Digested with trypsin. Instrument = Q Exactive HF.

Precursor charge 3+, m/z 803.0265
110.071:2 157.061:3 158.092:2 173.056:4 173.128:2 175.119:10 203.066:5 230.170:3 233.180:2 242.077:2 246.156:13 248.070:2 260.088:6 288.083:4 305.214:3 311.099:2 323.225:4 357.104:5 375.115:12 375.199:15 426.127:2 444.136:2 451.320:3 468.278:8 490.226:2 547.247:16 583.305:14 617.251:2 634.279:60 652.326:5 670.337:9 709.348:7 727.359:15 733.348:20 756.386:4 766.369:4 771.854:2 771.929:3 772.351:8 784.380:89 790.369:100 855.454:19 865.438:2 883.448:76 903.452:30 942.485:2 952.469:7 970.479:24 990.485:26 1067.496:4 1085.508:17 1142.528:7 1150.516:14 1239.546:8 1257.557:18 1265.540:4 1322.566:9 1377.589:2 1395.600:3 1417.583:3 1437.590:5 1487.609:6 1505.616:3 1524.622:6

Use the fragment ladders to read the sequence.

Precursor at m/z 803.0265 and 3+, hence neutral mass 2406.058 Da.

y fragments, read from the C-terminus, starting with one water and one proton (19.018):
y1 175.119: +156.101 = R
y2 246.156: +71.037 = A
y3 375.199: +129.043 = E
y4 490.226: +115.027 = D
y5 547.247: +57.021 = G
y6 634.279: +87.032 = S
y7 733.348: +99.069 = V
y8 790.369: +57.021 = G
y9 903.452: +113.083 = L/I
y10 990.485: +87.033 = S
y11 1150.516: +160.031 = C(+57.02)
y12 1265.540: +115.024 = D
y13 1322.566: +57.026 = G
y14 1437.590: +115.024 = tentatively D
y15 1524.622: +87.032 = S
Taking the last y ion from MH+ leaves 882.44 = an unread stretch

The b ions, taken from the N-terminus, build up from a proton (1.007):
b1 468.278: +467.271 = Y with the terminal +304.21
b2 583.305: +115.027 = D
b3 670.337: +87.032 = S
b4 727.359: +57.022 = G
b5 784.380: +57.021 = G
b6 883.448: +99.068 = V
b7 970.479: +87.031 = S
b8 1085.508: +115.029 = tentatively D
b9 1142.528: +57.020 = G
b10 1257.557: +115.029 = D
b11 1417.583: +160.026 = C(+57.02)

Together the steps give (+304.21)-YDSGGVS{115.029}GDC(+57.02)SLGVSGDEAR, with each open stretch written as its mass. I and L are not distinguished.

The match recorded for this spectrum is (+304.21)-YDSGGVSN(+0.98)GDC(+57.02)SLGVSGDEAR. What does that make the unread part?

N(+0.98) weighs 115.027, for the gap of 115.029.
Whole peptide: calculated 2406.057 Da, measured 2406.058.

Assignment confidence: firm, 99%
Labelled peaks: [(158.092, "y1-NH3"), (173.056, "internal-N(+0.98)G"), (175.119, "y1"), (203.066, "internal-DS"), (242.077, "internal-DSG-H2O"), (246.156, "y2"), (248.070, "internal-C(+57.02)S"), (260.088, "internal-DSG"), (288.083, "internal-N(+0.98)GD"), (305.214, "tag ion"), (375.115, "internal-SN(+0.98)GD"), (375.199, "y3"), (468.278, "b1"), (490.226, "y4"), (547.247, "y5"), (583.305, "b2"), (617.251, "y6-NH3"), (634.279, "y6"), (652.326, "b3-H2O"), (670.337, "b3"), (709.348, "b4-H2O"), (727.359, "b4"), (733.348, "y7"), (756.386, "a5"), (766.369, "b5-H2O"), (772.351, "y8-H2O"), (784.380, "b5"), (790.369, "y8"), (855.454, "a6"), (865.438, "b6-H2O"), (883.448, "b6"), (903.452, "y9"), (942.485, "a7"), (952.469, "b7-H2O"), (970.479, "b7"), (990.485, "y10"), (1067.496, "b8-H2O"), (1085.508, "b8"), (1142.528, "b9"), (1150.516, "y11"), (1239.546, "b10-H2O"), (1257.557, "b10"), (1265.540, "y12"), (1322.566, "y13"), (1417.583, "b11"), (1437.590, "y14"), (1524.622, "y15")]